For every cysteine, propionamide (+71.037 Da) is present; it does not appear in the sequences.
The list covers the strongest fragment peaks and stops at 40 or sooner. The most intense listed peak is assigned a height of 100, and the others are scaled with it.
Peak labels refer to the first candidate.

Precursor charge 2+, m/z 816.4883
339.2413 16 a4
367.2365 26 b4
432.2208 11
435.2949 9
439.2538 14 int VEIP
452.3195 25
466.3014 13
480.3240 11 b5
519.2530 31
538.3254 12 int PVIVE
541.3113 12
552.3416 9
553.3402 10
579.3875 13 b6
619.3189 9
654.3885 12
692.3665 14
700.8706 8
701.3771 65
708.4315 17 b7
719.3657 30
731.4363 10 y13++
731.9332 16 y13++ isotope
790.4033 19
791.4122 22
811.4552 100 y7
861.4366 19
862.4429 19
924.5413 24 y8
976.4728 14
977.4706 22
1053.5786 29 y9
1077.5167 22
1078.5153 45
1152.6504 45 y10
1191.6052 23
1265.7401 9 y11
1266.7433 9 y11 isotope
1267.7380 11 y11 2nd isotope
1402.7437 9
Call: LGPVIVEIPHFAALR
Estimated probability: 90%
Molecular formula: C78H126N20O18 | Monoisotopic mass: 1630.9559 Da | Cleavages seen: 6 of 14 | Protein's organism: Homo sapiens | Precursor neutral mass: 1630.962 Da | Termini: one end was not made by the enzyme

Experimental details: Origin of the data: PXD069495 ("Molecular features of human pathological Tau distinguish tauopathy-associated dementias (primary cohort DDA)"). The sample comes from Homo sapiens. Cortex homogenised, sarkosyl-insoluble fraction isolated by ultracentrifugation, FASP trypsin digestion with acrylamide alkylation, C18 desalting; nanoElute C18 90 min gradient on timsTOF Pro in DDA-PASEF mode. Sample conditions: material: cerebral cortex; clinical group: chronic traumatic encephalopathy; extract: sarkosyl-insoluble fraction. Digest: trypsin. Source instrument: timsTOF Pro.